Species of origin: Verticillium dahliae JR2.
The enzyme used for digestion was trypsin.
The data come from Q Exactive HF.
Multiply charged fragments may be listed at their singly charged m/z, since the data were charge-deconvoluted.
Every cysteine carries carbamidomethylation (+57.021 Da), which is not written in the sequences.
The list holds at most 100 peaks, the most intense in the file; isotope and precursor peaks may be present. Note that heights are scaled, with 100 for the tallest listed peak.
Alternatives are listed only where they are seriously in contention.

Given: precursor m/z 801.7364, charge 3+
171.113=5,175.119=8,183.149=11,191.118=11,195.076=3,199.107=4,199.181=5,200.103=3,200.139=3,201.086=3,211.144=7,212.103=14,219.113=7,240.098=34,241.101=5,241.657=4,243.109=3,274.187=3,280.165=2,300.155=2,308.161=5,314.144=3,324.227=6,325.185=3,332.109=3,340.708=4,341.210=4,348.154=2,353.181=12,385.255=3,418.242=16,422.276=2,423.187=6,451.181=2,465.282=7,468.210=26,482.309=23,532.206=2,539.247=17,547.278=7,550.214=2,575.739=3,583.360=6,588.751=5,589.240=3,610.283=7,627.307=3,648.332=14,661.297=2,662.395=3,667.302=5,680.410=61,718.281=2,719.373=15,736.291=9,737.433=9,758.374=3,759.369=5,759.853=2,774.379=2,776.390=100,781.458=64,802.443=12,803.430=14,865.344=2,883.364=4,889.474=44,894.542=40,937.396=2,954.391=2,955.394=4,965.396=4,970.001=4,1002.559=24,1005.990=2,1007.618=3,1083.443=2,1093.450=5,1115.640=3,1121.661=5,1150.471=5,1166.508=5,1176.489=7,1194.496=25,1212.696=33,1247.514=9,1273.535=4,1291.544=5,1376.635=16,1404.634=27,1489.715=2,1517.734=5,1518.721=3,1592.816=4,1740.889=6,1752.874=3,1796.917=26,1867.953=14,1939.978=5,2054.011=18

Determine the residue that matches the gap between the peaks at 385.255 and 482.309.
The interval measures 97.054 and matches proline (P), residue mass 97.053.

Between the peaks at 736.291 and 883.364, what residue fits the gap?
The gap equals 147.073 and corresponds to phenylalanine (F), which has a residue mass of 147.068.

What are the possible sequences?
AFSDEWFAEAQNLITPTPPIR
Estimated probability: 0.99

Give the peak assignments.
y1 (175.119) | y3 (385.255) | y4 (482.309) | y4²⁺ (241.657) | y5 (583.360) | y6 (680.410) | y6²⁺ (340.708) | y7 (781.458) | y8 (894.542) | y9 (1007.618) | y10 (1121.661) | b2 (219.113) | b5 (550.214) | b6 (736.291) | b7 (883.364) | b8 (954.391) | b9 (1083.443) | y4-NH3 (465.282) | y6-H2O (662.395) | b5-H2O (532.206) | b6-H2O (718.281) | b7-H2O (865.344) | a2 (191.118) | int(TPT) (300.155) | int(AQN) (314.144) | int(SDE) (332.109) | int(FAE) (348.154)

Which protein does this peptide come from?
allantoicase (VDGE_03910, A0A444S0W1), residues 52 to 72; it is shared, with other genes numbering 1.

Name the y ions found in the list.
y1, y3, y4, y5, y6, y7, y8, y9 and y10.

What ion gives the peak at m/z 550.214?
m/z 550.214 is assigned as b5, that is, the first 5 residues (AFSDE), charge 1+.

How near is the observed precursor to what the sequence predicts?
The error is -1.4 ppm, given a calculated m/z of 801.7375.